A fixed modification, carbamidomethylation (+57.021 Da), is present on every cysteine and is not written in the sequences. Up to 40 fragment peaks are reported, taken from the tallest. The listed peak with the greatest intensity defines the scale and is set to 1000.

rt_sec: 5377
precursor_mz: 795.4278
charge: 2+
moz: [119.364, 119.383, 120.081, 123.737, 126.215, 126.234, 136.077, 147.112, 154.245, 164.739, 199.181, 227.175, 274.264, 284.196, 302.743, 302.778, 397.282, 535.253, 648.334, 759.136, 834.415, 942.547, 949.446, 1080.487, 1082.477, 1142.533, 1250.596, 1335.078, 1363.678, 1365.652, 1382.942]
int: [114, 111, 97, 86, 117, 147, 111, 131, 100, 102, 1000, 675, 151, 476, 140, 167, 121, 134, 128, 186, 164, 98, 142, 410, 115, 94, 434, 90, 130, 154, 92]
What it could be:
1. LLLGIMDWLEQMK - confident, 99%
PTMs: none
Monoisotopic mass: 1588.8357 Da
Backbone bonds with an ion: 9 of 12
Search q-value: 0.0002
Measured neutral mass: 1588.841 Da
Peak assignments: 147.112: y1; 535.253: y4; 648.334: y5; 834.415: y6; 949.446: y7; 1080.487: y8; 1250.596: y10; 1363.678: y11; 227.175: b2; 397.282: b4; 199.181: a2; 284.196: internal-LLG

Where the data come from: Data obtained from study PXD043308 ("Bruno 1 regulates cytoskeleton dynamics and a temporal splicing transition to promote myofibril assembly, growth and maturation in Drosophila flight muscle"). Organism(s): Drosophila melanogaster. Conditions of this sample: material: flight muscle. For digestion, trypsin was used. Fragment spectra were generated by HCD and measured on Q Exactive HF.